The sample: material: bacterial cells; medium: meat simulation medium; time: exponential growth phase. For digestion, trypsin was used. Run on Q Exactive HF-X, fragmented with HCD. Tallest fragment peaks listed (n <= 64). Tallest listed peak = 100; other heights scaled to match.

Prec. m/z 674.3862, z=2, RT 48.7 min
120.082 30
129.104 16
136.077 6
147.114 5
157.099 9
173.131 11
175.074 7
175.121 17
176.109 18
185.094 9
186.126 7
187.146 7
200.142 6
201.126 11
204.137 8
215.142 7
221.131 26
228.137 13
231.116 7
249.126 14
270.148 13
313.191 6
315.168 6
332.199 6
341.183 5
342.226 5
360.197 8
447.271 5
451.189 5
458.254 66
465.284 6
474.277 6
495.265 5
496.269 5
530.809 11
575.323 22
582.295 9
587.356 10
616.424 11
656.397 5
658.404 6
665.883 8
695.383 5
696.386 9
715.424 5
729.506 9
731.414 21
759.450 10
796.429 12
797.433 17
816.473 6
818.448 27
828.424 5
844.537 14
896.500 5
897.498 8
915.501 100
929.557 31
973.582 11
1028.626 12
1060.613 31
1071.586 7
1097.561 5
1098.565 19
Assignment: SSISEDLSILKR [0.99]
Modifications: none
Chemical formula: C57H102N16O21
Calculated mass: 1346.7405 Da
Precursor error: +12.8 ppm
Share of listed intensity explained: 16%
Bond coverage: 7 of 11
Peak identities:
y1+ 175.121
y5+ 616.424
y6+ 729.506
y7+ 844.537
y8+ 973.582
y9+ 1060.613
y9++ 530.809
y10++ 587.356
b2+ 175.074
b3-H2O+ 270.148
Likely also present: FTSDVTLSYQGK, charge 2, m/z 673.34; its peaks: y1+ 147.114, y2+ 204.137, b2+ 249.126, y3+ 332.199, b4+ 451.189, y4+ 495.265, y5+ 582.295, y6+ 695.383, y7+ 796.429, y10+ 1097.561